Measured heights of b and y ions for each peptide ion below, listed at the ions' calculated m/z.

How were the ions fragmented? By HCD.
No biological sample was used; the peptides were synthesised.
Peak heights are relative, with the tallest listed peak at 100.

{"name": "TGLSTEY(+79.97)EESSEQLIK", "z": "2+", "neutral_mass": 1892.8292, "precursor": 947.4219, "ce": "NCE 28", "mz": [147.113, 159.076, 260.197, 272.160, 359.193, 373.281, 501.340, 630.382, 717.414, 768.329, 804.446, 811.845, 832.312, 933.489, 961.355, 1062.531, 1090.398, 1305.561, 1434.604, 1535.651, 1622.683], "ab": [40, 24, 44, 61, 30, 29, 31, 19, 44, 9, 88, 10, 6, 64, 6, 79, 8, 100, 51, 62, 37], "annotation": ["y1", "b2", "y2", "b3", "b4", "y3", "y4", "y5", "y6", "y12++", "y7", "y13++", "b7", "y8", "b8", "y9", "b9", "y10", "y11", "y12", "y13"]}

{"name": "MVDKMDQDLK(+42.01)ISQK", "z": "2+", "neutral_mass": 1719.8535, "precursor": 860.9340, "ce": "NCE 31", "mz": [147.113, 346.143, 362.203, 474.238, 475.287, 605.279, 645.393, 688.366, 720.305, 745.880, 758.477, 963.391, 1001.563, 1116.589, 1247.630, 1359.665], "ab": [16, 19, 100, 13, 55, 16, 14, 42, 30, 16, 13, 10, 17, 65, 64, 10], "annotation": ["y1", "b3", "y3", "b4", "y4", "b5", "y5", "y11++", "b6", "y12++", "y6", "b8", "y8", "y9", "y10", "b11"]}

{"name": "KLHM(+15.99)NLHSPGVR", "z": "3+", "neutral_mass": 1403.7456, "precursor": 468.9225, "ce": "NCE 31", "mz": [175.119, 214.634, 242.186, 258.150, 320.665, 326.680, 331.209, 377.207, 379.245, 383.222, 428.262, 440.243, 445.737, 489.253, 513.761, 515.294, 526.281, 566.290, 582.291, 615.824, 638.833, 640.324, 652.353, 753.408, 765.437, 879.480, 890.466, 1026.515], "ab": [15, 8, 8, 3, 4, 14, 8, 3, 4, 2, 100, 3, 18, 14, 15, 82, 2, 3, 57, 1, 22, 4, 33, 9, 4, 10, 1, 3], "annotation": ["y1", "y4++", "b2", "y5++", "b5++", "y6++", "y3", "b6++", "b3", "y7++", "y4", "y8++", "b7++", "b8++", "y9++", "y5", "b4", "b10++", "y10++", "b11++", "y11++", "b5", "y6", "b6", "y7", "y8", "b7", "y9"]}

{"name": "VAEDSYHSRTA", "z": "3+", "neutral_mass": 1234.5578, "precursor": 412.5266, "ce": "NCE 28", "mz": [171.113, 191.103, 286.151, 347.204, 367.683, 411.199, 434.236, 468.712, 533.233, 568.752, 571.295, 734.358, 821.390, 936.417], "ab": [9, 1, 7, 3, 3, 12, 17, 19, 44, 100, 21, 5, 5, 7], "annotation": ["b2", "y2", "y5++", "y3", "y6++", "y7++", "y4", "y8++", "y9++", "y10++", "y5", "y6", "y7", "y8"]}

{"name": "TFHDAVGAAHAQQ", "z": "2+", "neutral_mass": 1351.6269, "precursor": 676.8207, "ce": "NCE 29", "mz": [147.076, 249.123, 275.135, 346.172, 386.182, 483.231, 484.233, 501.209, 504.238, 539.757, 552.763, 554.268, 572.246, 603.786, 625.305, 626.297, 671.315, 682.327, 728.336, 781.395, 799.373, 852.432, 870.410, 967.459, 1007.469, 1078.506, 1104.518, 1206.565], "ab": [14, 4, 12, 9, 39, 18, 2, 23, 17, 18, 100, 11, 25, 27, 6, 9, 18, 35, 4, 15, 6, 18, 12, 27, 7, 6, 8, 2], "annotation": ["y1", "b2", "y2", "y3", "b3", "y4", "y10++", "b4", "b10++", "b11++", "y11++", "y5", "b5", "b12++", "y6", "y12++", "b6", "y7", "b7", "y8", "b8", "y9", "b9", "y10", "b10", "b11", "y11", "b12"]}